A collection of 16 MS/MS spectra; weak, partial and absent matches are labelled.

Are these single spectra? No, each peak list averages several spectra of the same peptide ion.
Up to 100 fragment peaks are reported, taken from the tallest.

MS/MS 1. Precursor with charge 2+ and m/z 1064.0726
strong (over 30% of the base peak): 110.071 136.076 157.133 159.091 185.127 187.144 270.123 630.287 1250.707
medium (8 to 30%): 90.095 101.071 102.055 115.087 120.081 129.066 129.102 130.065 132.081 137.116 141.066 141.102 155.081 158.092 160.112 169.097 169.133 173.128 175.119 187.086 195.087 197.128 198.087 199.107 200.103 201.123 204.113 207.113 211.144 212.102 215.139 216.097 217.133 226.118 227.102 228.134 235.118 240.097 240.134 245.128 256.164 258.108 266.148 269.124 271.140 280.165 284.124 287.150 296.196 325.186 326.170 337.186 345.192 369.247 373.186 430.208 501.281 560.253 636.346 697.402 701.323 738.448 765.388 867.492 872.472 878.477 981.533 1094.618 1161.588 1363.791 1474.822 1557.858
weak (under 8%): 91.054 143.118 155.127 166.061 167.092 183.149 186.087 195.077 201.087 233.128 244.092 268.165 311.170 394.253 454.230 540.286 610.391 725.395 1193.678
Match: T(+57.02)LWMQLGVINEQAAVLAR(+57.02)
Match confidence: 60%
Next best: DVYLVGKHLTHINDFTVR (10%)
Matched peaks, assuming the first: imm(Q) at 101.071; imm(E) at 102.055; imm(W) at 159.091; y13-NH3²⁺ at 697.402

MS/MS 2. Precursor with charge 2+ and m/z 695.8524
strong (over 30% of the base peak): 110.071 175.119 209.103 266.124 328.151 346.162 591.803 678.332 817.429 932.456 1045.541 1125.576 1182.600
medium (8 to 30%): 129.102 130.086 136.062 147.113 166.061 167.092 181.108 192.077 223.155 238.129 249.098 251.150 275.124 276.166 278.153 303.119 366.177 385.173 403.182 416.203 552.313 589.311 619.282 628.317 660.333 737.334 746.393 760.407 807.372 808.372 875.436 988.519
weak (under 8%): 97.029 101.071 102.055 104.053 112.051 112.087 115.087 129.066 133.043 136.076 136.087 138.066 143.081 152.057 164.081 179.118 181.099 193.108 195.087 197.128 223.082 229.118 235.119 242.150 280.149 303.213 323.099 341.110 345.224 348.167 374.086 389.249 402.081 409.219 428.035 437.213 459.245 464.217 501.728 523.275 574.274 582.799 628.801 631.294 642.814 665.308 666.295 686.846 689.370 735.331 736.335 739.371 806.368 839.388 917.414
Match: AHHLDAH(+57.02)YITR
Match confidence: 98%
Next best: n/a
PTMs: carbamidomethylation on H7 | Calculated mass: 1389.6902 Da | Matched intensity: 62% | Taxon: Escherichia coli
Matched peaks: imm(H) at 110.071; imm(R-NH3) at 112.087; imm(Y) at 136.076; y1 at 175.119; a2 at 181.108; b2 at 209.103; internal-HL-CO at 223.155; internal-LD at 229.118; internal-AH(+57.02)-CO at 238.129; internal-HL at 251.150; internal-AH(+57.02) at 266.124; internal-HH at 275.124; y2 at 276.166; b3-H2O at 328.151; b3 at 346.162; internal-HLD at 366.177; y3 at 389.249; y6²⁺ at 409.219; internal-HLDA at 437.213; b4 at 459.245; b8²⁺ at 501.728; y8²⁺ at 523.275; y4 at 552.313; b5 at 574.274; y9-H2O²⁺ at 582.799; y9²⁺ at 591.803; y10²⁺ at 660.333; parent-H2O²⁺ at 686.846; y5 at 746.393; y6 at 817.429; b7 at 839.388; y7 at 932.456; y8 at 1045.541; y9 at 1182.600

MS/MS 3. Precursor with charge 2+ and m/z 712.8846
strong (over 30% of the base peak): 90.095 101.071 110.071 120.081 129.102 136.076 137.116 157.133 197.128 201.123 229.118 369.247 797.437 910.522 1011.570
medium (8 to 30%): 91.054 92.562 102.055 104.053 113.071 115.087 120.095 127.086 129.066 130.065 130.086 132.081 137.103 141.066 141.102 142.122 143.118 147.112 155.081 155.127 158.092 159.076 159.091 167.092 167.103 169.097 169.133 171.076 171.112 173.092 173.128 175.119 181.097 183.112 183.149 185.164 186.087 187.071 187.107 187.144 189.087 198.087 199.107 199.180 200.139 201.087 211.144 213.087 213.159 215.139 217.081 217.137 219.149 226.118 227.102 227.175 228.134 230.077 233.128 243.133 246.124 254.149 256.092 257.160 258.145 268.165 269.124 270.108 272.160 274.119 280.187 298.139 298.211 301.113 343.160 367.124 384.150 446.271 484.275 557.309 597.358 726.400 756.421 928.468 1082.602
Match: IDNATLAELDALR(+10.01)
Match confidence: 99%
Next best: n/a
PTMs: a heavy SILAC label on R13 | Calculated mass: 1423.7546 Da | Matched intensity: 20% | Taxon: Escherichia coli
Matched peaks: imm(E) at 102.055; a2 at 201.123; b2 at 229.118; y2 at 298.211; b3 at 343.160; y3 at 369.247; y4 at 484.275; y5 at 597.358; y6 at 726.400; y7 at 797.437; y8 at 910.522; y9 at 1011.570; y10 at 1082.602

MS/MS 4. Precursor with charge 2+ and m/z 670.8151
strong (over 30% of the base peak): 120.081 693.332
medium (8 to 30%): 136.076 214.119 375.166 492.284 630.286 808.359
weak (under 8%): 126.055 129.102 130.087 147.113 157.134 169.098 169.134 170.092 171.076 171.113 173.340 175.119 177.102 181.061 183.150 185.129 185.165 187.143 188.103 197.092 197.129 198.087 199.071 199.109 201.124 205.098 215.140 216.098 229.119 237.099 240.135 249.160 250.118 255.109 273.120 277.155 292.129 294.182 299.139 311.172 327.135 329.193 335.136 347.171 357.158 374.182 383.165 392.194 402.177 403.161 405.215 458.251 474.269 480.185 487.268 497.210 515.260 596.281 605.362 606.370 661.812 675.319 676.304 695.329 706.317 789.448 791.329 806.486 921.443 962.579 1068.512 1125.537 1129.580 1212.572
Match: QSGFLDPVNY(+44.99)R
Match confidence: 99%
Next best: n/a
PTMs: nitration on Y10 | Calculated mass: 1339.6157 Da | Matched intensity: 68% | Taxon: Escherichia coli
Matched peaks: imm(F) at 120.081; imm(Y) at 136.076; internal-PV-CO at 169.134; y1 at 175.119; internal-GF-CO at 177.102; a2 at 188.103; internal-PV at 197.129; b2-H2O at 198.087; b2-NH3 at 199.071; internal-LD-CO at 201.124; internal-GF at 205.098; internal-VN at 214.119; b2 at 216.098; internal-LD at 229.119; b3-H2O at 255.109; b3 at 273.120; internal-SGF at 292.129; internal-PVN at 311.172; y5²⁺ at 347.171; y2 at 383.165; b4-H2O at 402.177; b4-NH3 at 403.161; internal-SGFL at 405.215; y3-NH3 at 480.185; y3 at 497.210; b5-H2O at 515.260; y4 at 596.281; b6-H2O at 630.286; parent-H2O²⁺ at 661.812; y5-NH3 at 676.304; y5 at 693.332; y6-NH3 at 791.329; y6 at 808.359; y7 at 921.443; y8 at 1068.512; y9 at 1125.537; y10 at 1212.572

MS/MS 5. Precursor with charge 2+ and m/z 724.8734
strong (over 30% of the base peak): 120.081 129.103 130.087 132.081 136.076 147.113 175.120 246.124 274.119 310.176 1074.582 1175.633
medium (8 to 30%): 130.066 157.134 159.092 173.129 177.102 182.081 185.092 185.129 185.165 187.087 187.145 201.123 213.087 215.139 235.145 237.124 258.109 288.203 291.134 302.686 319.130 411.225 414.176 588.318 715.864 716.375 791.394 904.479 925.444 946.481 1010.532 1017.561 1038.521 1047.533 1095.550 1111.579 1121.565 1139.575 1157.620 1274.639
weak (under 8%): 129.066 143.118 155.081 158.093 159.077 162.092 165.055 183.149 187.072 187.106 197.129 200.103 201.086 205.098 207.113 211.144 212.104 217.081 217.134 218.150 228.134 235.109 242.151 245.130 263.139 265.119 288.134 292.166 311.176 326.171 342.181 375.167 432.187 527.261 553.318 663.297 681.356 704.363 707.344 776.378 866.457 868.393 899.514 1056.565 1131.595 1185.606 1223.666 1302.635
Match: SWTGLISTGITYK with a sodium ion in place of a proton (+21.982 Da) (unlocalised)
Match confidence: 99%
Next best: n/a
Taxon: Escherichia coli
Matched peaks: imm(Y) at 136.076; imm(W) at 159.092; a2 at 246.124; b2 at 274.119; b3 at 375.167; b4-H2O at 414.176; b4 at 432.187; b5-H2O at 527.261; y11²⁺ at 588.318; y12²⁺ at 681.356; y6 at 704.363; parent-H2O²⁺ at 715.864; parent-H2O²⁺+i at 716.375; y7 at 791.394; y8 at 904.479; y9 at 1017.561; y10-H2O at 1056.565; y10 at 1074.582; y11-H2O at 1157.620; y11 at 1175.633

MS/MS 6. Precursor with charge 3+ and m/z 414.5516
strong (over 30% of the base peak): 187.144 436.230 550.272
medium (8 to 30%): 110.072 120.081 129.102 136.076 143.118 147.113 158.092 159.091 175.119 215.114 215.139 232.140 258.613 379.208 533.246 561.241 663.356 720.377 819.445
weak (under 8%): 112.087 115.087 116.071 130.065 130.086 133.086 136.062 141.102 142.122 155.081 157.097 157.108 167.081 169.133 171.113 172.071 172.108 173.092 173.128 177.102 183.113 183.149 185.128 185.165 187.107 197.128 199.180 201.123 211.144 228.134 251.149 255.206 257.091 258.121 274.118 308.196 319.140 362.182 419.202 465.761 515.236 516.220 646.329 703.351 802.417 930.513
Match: T(+79.97)IKVGINGFGR
Match confidence: 99%
Next best: n/a
PTMs: phosphorylation on T1 | Calculated mass: 1240.6329 Da | Matched intensity: 63% | Taxon: Escherichia coli
Matched peaks: imm(R-NH3) at 112.087; imm(F) at 120.081; internal-VG-CO at 129.102; internal-GI-CO at 143.118; internal-VG at 157.097; y1-H2O at 157.108; y1-NH3 at 158.092; internal-GI at 171.113; internal-NG at 172.071; y1 at 175.119; b2-H3PO4 at 197.128; y2-NH3 at 215.114; internal-IN at 228.134; y2 at 232.140; internal-NGF at 319.140; y3-NH3 at 362.182; y3 at 379.208; y4-NH3 at 419.202; y4 at 436.230; y9-NH3²⁺ at 465.761; y5-NH3 at 533.246; y5 at 550.272; y6-NH3 at 646.329; y6 at 663.356; y7-NH3 at 703.351; y7 at 720.377; y8-NH3 at 802.417; y8 at 819.445; y9-NH3 at 930.513

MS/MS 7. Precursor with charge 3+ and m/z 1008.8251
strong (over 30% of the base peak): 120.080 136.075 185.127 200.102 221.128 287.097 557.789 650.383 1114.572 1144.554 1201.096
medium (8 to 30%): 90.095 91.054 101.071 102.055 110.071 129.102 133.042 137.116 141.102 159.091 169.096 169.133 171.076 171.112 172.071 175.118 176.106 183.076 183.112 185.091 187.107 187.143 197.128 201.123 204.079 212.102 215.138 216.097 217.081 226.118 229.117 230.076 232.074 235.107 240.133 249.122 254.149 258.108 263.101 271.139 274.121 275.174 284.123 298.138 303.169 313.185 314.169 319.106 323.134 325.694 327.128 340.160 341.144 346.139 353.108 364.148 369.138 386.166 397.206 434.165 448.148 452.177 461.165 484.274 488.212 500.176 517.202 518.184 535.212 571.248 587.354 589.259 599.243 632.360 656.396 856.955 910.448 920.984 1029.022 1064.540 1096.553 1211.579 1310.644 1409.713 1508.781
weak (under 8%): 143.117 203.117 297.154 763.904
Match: TFDNGVIC(+57.02)ASEQSVVVVDSVYDAVR(+10.01)ER
Match confidence: 60%
Next best: n/a
Matched peaks: imm(Q) at 101.071; imm(E) at 102.055; imm(F) at 120.080; imm(C(cam)) at 133.042; imm(Y) at 136.075; y1 at 175.118; a2 at 221.128; b2 at 249.122; internal-NGV at 271.139; internal-DNG at 287.097; internal-VVD at 314.169; internal-C(+57.02)AS at 319.106; b3-H2O at 346.139; b3 at 364.148; internal-DNGV at 386.166; internal-FDNG at 434.165; internal-C(+57.02)ASE at 448.148; b4-NH3 at 461.165; b5-H2O at 517.202; b5-NH3 at 518.184; b5 at 535.212

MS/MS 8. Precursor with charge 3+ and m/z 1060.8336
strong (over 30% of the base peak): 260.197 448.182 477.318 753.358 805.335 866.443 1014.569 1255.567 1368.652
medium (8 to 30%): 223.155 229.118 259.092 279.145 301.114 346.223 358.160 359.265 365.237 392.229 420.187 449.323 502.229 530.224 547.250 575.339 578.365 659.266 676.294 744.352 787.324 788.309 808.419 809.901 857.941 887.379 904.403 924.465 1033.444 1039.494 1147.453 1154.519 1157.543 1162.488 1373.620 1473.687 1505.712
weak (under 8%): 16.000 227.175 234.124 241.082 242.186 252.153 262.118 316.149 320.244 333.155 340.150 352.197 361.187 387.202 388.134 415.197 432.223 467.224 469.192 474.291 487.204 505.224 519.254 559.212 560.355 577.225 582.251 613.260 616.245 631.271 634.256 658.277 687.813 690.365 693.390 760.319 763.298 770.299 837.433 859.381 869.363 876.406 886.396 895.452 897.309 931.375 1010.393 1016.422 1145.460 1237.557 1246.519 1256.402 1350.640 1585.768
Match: LIPVELY(+79.97)MS(+79.97)DKIIHLTDDSFDTDVLK
Match confidence: 99%
Next best: n/a
PTMs: phosphorylation on Y7 and phosphorylation on S9 | Calculated mass: 3179.4791 Da | Matched intensity: 43%
Matched peaks: b2 at 227.175; internal-VE at 229.118; y2-H2O at 242.186; y2 at 260.197; internal-TDV at 316.149; internal-HLT at 352.197; y3 at 359.265; internal-HLTD at 467.224; y4 at 474.291; internal-IIHL at 477.318; y5 at 575.339; y6 at 690.365; y13-H2O²⁺ at 744.352; y13²⁺ at 753.358; y14²⁺ at 809.901; y7 at 837.433; b14-H3PO4²⁺ at 857.941; y15²⁺ at 866.443; y8 at 924.465; b8 at 1039.494; y10 at 1154.519; y11-H2O at 1237.557; y11 at 1255.567; y12-H2O at 1350.640; y12 at 1368.652; y13 at 1505.712

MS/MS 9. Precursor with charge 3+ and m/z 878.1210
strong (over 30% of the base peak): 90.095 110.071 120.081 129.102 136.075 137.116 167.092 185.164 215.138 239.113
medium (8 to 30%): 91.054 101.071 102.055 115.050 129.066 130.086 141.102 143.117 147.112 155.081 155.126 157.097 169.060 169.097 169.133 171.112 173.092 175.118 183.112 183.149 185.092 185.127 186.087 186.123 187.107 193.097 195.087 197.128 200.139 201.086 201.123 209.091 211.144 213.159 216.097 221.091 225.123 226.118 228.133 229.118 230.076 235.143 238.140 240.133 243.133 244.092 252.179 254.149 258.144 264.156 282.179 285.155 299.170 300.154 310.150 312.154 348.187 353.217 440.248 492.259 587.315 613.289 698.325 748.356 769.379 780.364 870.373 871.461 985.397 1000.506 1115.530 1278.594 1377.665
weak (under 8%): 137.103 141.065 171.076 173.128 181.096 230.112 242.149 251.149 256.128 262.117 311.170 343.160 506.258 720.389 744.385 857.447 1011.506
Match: ELGVNQDK(+8.01)HLIVYDEGNLFSAPR(+10.01)
Match confidence: 99%
Next best: n/a
PTMs: a heavy SILAC label on K8 and a heavy SILAC label on R23 | Calculated mass: 2631.3412 Da | Matched intensity: 32% | Taxon: Escherichia coli
Matched peaks: imm(Q) at 101.071; a1 at 102.055; imm(H) at 110.071; imm(F) at 120.081; imm(Y) at 136.075; y1 at 185.127; a2 at 215.138; b2-H2O at 225.123; b2 at 243.133; internal-SAP at 256.128; y2 at 282.179; y5-H2O²⁺ at 285.155; b3 at 300.154; internal-LFS at 348.187; y3 at 353.217; y4 at 440.248; b9-H2O²⁺ at 506.258; y5 at 587.315; y8 at 871.461; y9 at 1000.506; b9-H2O at 1011.506; y10 at 1115.530; y11 at 1278.594; y12 at 1377.665

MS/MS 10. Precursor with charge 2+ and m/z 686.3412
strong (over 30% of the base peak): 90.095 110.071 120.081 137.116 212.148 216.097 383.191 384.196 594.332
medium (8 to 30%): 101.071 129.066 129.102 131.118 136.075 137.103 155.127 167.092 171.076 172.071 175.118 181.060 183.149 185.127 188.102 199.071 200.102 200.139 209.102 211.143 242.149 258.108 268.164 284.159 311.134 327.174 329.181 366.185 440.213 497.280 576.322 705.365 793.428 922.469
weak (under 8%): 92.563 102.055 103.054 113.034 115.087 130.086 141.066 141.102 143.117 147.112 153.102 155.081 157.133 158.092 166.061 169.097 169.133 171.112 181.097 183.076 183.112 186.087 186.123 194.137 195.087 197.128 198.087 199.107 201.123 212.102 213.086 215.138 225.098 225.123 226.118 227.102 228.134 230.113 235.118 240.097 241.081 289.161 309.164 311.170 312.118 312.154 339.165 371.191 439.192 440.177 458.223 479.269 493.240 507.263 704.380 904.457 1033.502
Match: TNLQEAQPLGN(+0.98)GK(+0.98)
Match confidence: 60%
Next best: TNLQ(+0.98)EAQPLGNGK(+0.98) (25%)
Taxon: Escherichia coli
Matched peaks, assuming the first: imm(Q) at 101.071; imm(E) at 102.055; y1-H2O at 130.086; a2 at 188.102; b2-H2O at 198.087; b2-NH3 at 199.071; b2 at 216.097; b3-H2O at 311.170; b3-NH3 at 312.154; b3 at 329.181; b4-NH3 at 440.213; y9²⁺ at 458.223

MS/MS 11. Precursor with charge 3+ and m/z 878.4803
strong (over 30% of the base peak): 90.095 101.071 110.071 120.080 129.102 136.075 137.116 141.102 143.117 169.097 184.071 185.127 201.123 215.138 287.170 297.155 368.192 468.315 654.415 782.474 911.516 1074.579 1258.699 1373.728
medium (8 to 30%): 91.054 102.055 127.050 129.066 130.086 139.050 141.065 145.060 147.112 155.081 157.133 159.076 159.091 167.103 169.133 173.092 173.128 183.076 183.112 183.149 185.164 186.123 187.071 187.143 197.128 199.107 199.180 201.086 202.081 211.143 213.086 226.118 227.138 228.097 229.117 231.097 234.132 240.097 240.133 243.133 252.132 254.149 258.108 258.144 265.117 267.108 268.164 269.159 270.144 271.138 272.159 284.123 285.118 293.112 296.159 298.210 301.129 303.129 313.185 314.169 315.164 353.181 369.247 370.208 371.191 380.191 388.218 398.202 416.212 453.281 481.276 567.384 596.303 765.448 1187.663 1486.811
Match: GSGLTPAQALDK(+8.01)LDALYEQSVVALR(+10.01)
Match confidence: 99%
Next best: n/a
PTMs: a heavy SILAC label on K12 and a heavy SILAC label on R25 | Calculated mass: 2632.4191 Da | Matched intensity: 49% | Taxon: Escherichia coli
Matched peaks: imm(Q) at 101.071; imm(E) at 102.055; b2-H2O at 127.050; imm(Y) at 136.075; b2 at 145.060; b3-H2O at 184.071; y1 at 185.127; b3 at 202.081; internal-SGL-H2O at 240.133; internal-TPA-H2O at 252.132; internal-GLT-H2O at 254.149; internal-SGL at 258.144; internal-TPA at 270.144; internal-AQA at 271.138; internal-GLT at 272.159; a4 at 287.170; b4-H2O at 297.155; y2 at 298.210; internal-QAL at 313.185; b4 at 315.164; internal-PAQA at 368.192; y3 at 369.247; a5 at 388.218; b5-H2O at 398.202; b5 at 416.212; y4 at 468.315; internal-PAQAL at 481.276; y5 at 567.384; internal-PAQALD at 596.303; y6 at 654.415; y7-NH3 at 765.448; y7 at 782.474; y8 at 911.516; y9 at 1074.579; y10 at 1187.663; y11 at 1258.699; y12 at 1373.728; y13 at 1486.811

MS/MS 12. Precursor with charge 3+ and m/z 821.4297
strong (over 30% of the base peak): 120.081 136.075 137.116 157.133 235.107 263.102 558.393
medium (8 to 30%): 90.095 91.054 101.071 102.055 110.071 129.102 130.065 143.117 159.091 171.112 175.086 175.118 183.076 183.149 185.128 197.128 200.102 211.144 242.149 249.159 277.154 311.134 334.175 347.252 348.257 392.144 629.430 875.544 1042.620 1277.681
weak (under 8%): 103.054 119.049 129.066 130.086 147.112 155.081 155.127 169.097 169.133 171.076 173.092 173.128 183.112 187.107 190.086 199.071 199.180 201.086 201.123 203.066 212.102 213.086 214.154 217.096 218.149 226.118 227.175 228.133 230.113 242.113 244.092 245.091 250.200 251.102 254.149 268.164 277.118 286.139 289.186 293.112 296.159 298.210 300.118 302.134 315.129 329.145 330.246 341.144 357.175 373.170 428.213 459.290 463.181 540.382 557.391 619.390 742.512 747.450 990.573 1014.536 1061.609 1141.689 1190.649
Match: DFEAQLASTETQVGNELAPLK(+8.01)GK(+8.01)
Match confidence: 90%
Next best: n/a
PTMs: a heavy SILAC label on K21 and a heavy SILAC label on K23 | Calculated mass: 2461.2671 Da | Matched intensity: 38% | Taxon: Escherichia coli
Matched peaks: imm(Q) at 101.071; imm(E) at 102.055; imm(F) at 120.081; y1-H2O at 137.116; y1 at 155.127; a2 at 235.107; b2-H2O at 245.091; b2 at 263.102; internal-EAQ-H2O at 311.134; internal-EAQ at 329.145; y3-H2O at 330.246; internal-PLK(+8.01) at 347.252; y3 at 348.257; internal-NEL at 357.175; b3 at 392.144; internal-NELA at 428.213; b4 at 463.181; y5 at 558.393; y6 at 629.430; y7 at 742.512; y10 at 1042.620; y11 at 1141.689

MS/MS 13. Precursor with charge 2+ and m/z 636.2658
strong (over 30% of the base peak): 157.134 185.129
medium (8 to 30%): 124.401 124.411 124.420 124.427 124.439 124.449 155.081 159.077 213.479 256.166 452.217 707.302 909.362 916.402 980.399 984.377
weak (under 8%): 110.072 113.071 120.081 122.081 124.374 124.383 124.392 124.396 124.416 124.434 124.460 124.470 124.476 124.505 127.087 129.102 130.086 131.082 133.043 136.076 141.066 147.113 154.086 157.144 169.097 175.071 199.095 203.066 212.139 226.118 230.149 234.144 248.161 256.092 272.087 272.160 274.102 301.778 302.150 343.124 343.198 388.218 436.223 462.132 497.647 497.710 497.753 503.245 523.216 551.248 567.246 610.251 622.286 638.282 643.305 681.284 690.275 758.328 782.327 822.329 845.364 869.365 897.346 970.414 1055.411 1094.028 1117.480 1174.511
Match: AI(+31.99)ASDC(+57.02)ADGMTK
Match confidence: 90%
Next best: n/a
PTMs: dioxidation on I2 and carbamidomethylation on C6 | Calculated mass: 1270.5170 Da | Matched intensity: 9% | Taxon: Escherichia coli
Matched peaks: y1-H2O at 129.102; y1-NH3 at 130.086; imm(C(cam)) at 133.043; y1 at 147.113; y2-H2O at 230.149; y2 at 248.161; y4 at 436.223; y5 at 551.248; y6 at 622.286; y8 at 897.346; y9 at 984.377; y10 at 1055.411

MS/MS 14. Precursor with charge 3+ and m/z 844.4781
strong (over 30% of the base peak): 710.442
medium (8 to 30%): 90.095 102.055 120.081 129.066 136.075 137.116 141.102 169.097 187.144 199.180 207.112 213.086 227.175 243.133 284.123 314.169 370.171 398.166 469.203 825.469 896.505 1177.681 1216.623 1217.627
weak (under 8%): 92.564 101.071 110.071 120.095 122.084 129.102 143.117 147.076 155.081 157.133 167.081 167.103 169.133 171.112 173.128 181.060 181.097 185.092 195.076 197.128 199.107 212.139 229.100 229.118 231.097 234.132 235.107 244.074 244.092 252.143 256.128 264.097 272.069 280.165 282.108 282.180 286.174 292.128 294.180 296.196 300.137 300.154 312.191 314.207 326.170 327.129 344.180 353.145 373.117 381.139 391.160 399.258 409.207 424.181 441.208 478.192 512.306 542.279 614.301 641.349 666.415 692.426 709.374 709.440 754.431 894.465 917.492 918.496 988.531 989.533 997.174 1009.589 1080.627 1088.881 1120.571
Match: ILSFGADK(+8.01)ISINSPALADPTLITR(+10.01)
Match confidence: 90%
Next best: n/a
PTMs: a heavy SILAC label on K8 and a heavy SILAC label on R24 | Calculated mass: 2530.4126 Da | Matched intensity: 36% | Taxon: Escherichia coli
Matched peaks: imm(F) at 120.081; a2 at 199.180; b2 at 227.175; internal-GAD at 244.092; internal-SPA at 256.128; internal-PAL at 282.180; internal-ADP at 284.123; y2 at 286.174; internal-SFG at 292.128; internal-PTL-H2O at 294.180; b3-H2O at 296.196; internal-LAD at 300.154; internal-PTL at 312.191; b3 at 314.207; internal-NSPA at 370.171; internal-FGAD at 391.160; y3 at 399.258; y6-H2O at 692.426; y6 at 710.442; y7 at 825.469; y8 at 896.505; y9 at 1009.589; y10 at 1080.627; y11 at 1177.681

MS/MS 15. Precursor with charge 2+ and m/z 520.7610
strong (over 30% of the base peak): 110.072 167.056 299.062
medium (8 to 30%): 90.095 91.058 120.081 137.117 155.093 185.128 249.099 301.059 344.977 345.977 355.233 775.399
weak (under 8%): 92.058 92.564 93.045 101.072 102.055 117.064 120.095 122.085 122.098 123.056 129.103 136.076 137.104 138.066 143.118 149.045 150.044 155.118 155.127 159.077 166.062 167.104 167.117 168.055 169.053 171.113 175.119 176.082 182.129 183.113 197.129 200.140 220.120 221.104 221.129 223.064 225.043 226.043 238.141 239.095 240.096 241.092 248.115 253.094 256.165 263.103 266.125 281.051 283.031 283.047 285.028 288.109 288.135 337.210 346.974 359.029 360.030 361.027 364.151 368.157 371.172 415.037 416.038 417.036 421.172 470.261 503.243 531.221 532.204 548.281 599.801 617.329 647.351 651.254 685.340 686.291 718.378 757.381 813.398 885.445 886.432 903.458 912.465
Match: HQGTFDVAR(+10.01)
Match confidence: 99%
Next best: n/a
PTMs: a heavy SILAC label on R9 | Calculated mass: 1039.5075 Da | Matched intensity: 39% | Taxon: Escherichia coli
Matched peaks: imm(Q) at 101.072; imm(H) at 110.072; imm(F) at 120.081; y1-H2O at 167.117; y1 at 185.128; b2-H2O at 248.115; b2-NH3 at 249.099; y2 at 256.165; b2 at 266.125; y3 at 355.233; internal-TFD at 364.151; internal-GTFD at 421.172; y4 at 470.261; y5 at 617.329; b6 at 686.291; y6 at 718.378; y7-H2O at 757.381; y7 at 775.399; y8-H2O at 885.445; y8-NH3 at 886.432; y8 at 903.458

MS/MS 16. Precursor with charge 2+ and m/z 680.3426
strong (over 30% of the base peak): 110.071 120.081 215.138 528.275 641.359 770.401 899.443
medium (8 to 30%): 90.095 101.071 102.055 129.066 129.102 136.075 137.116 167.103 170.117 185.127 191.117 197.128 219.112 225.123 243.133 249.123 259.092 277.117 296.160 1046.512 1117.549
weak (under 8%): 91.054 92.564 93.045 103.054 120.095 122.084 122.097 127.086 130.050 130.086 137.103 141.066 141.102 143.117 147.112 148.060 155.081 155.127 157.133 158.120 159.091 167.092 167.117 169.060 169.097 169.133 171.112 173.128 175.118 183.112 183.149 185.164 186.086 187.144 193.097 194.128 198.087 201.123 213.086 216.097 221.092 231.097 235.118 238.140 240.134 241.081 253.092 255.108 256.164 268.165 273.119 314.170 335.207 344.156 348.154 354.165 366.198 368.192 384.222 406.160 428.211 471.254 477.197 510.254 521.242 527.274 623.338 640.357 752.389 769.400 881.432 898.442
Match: EIAFEELGSQAR(+10.01)
Match confidence: 99%
Next best: n/a
PTMs: a heavy SILAC label on R12 | Calculated mass: 1358.6706 Da | Matched intensity: 64% | Taxon: Escherichia coli
Matched peaks: imm(Q) at 101.071; a1 at 102.055; imm(F) at 120.081; internal-LG-CO at 143.117; y1-H2O at 167.117; internal-LG at 171.112; y1 at 185.127; internal-AF-CO at 191.117; internal-SQ-H2O at 198.087; a2 at 215.138; internal-SQ at 216.097; internal-AF at 219.112; b2-H2O at 225.123; internal-EE-CO at 231.097; internal-EE-H2O at 241.081; b2 at 243.133; internal-FE-CO at 249.123; internal-GSQ-H2O at 255.108; y2 at 256.164; internal-EE at 259.092; internal-GSQ at 273.119; internal-FE at 277.117; b3-H2O at 296.160; b3 at 314.170; internal-GSQA at 344.156; internal-AFE at 348.154; y3 at 384.222; internal-FEE at 406.160; y4 at 471.254; internal-AFEE at 477.197; y5 at 528.275; y6 at 641.359; y7-H2O at 752.389; y7 at 770.401; y8-H2O at 881.432; y8 at 899.443; y9 at 1046.512; y10 at 1117.549

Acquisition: Material from Escherichia coli was analysed. The peptide ions were fragmented by HCD.